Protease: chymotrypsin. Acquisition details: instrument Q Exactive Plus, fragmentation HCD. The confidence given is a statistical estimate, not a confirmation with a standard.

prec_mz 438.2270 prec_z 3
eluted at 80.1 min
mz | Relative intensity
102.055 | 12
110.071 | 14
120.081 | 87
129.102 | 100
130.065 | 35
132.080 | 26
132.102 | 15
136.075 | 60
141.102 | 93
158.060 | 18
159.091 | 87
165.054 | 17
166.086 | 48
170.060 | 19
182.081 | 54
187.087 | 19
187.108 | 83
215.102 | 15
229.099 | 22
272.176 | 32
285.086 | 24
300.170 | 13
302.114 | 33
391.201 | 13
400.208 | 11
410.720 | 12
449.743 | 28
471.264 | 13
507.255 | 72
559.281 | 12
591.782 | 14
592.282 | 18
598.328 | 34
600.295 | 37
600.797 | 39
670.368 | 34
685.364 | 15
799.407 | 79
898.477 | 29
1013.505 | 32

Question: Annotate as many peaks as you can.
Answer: 102.055 imm(E) | 120.081 imm(F) | 136.075 imm(Y) | 159.091 imm(W) | 166.086 y(1)+ | 187.108 int(DV-CO) | 215.102 int(DV) | 272.176 a(2)+ | 300.170 b(2)+ | 302.114 int(WD) | 391.201 y(6)-H2O++ | 400.208 y(6)++ | 449.743 y(7)++ | 471.264 int(EGRK) | 507.255 y(8)++ | 591.782 y(9)-NH3++ | 592.282 y(9)-NH3++ isotope | 600.295 y(9)++ | 600.797 y(9)++ isotope | 670.368 y(5)+ | 799.407 y(6)+ | 898.477 y(7)+ | 1013.505 y(8)+

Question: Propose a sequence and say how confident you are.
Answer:
1. LWDVEGRKYF, very high, 99%

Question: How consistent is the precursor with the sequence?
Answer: Against the calculated m/z of 438.2277, the error is -1.5 ppm.